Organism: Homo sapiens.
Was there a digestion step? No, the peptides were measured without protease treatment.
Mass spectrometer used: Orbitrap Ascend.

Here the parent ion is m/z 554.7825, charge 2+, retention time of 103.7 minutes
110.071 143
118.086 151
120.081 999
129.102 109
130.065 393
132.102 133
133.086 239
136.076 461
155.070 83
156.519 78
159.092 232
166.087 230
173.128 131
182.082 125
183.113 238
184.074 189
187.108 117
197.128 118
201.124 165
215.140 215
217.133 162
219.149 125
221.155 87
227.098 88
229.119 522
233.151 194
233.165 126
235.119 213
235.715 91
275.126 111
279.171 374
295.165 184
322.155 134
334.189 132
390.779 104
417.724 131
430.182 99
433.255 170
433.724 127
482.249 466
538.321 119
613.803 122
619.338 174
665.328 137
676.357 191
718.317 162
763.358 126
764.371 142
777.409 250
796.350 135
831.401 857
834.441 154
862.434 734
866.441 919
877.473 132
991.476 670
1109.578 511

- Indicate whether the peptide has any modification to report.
  No modifications to list.

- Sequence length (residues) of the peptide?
  The peptide is 9 residues long.

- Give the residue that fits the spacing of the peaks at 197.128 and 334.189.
  The spacing of 137.061 matches histidine (H), whose residue mass is 137.059.

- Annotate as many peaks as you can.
  118.086 [y1 +V], 197.128 [b2 +VP], 334.189 [b3 +H], 433.255 [b4 +V], 217.133 [b4++], 619.338 [b5 +W], 676.357 [b6 +G], 862.434 [b7 +W], 991.476 [b8 +E], 229.119 [y2-H2O], 834.441 [a7], 110.071 [immonium H], 159.092 [immonium W]

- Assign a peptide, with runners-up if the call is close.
  1. VPHVWGWEV (confident, 99%)